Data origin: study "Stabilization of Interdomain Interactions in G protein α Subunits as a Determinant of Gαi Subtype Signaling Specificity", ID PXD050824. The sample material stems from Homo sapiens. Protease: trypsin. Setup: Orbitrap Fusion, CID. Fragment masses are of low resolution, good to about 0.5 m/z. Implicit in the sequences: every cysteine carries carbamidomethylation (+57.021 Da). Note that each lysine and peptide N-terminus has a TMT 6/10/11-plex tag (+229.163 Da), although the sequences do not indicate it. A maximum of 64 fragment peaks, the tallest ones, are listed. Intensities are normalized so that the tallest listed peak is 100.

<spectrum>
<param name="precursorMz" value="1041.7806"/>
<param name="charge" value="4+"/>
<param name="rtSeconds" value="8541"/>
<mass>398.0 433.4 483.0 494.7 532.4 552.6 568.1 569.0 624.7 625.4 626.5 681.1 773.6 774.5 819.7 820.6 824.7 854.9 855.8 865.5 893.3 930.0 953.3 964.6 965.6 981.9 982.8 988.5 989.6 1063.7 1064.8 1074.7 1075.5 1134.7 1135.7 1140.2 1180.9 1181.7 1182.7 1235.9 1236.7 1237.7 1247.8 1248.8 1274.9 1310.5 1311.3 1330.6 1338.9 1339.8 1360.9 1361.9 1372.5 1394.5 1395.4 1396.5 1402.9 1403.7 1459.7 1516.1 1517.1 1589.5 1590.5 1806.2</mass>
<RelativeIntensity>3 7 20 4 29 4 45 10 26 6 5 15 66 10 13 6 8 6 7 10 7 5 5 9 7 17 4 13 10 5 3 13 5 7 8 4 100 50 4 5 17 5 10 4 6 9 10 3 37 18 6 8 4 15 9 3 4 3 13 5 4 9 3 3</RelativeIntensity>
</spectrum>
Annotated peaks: b7^2+ 483.0 | b8^2+ 532.4 | y10^2+ 552.6 | b9^2+ or b3 568.1 | b10^2+ 624.7 | b11^2+ 681.1 | b13^2+ 773.6 | y15^2+ 819.7 | y16^2+ 854.9 | b6 865.5 | y18^2+ 953.3 | b7 964.6 | y19^2+ 981.9 | y9 988.5 | y9 iso1 989.6 | b8 1063.7 | b8 iso1 1064.8 | y21^2+ 1074.7 | b9 1134.7 | y23^2+ 1180.9 | b10 1247.8 | b10 iso1 1248.8 | y25^2+ 1310.5 | y26^2+ 1338.9 | b11 1360.9 | y27^2+ 1402.9 | y28^2+ 1459.7 | y29^2+ 1516.1
Shortlist:
* LPQPEAVVALLQGMQPDGEGPVAPGGWHN[Deamidated]GPHAPWAPR | 90%
PTMs: deamidation on N29
Intensity explained: 64%
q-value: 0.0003
From protein: Protein scribble homolog (SCRIB, Q14160)
Organism: Homo sapiens
Precursor neutral mass: 4163.093 Da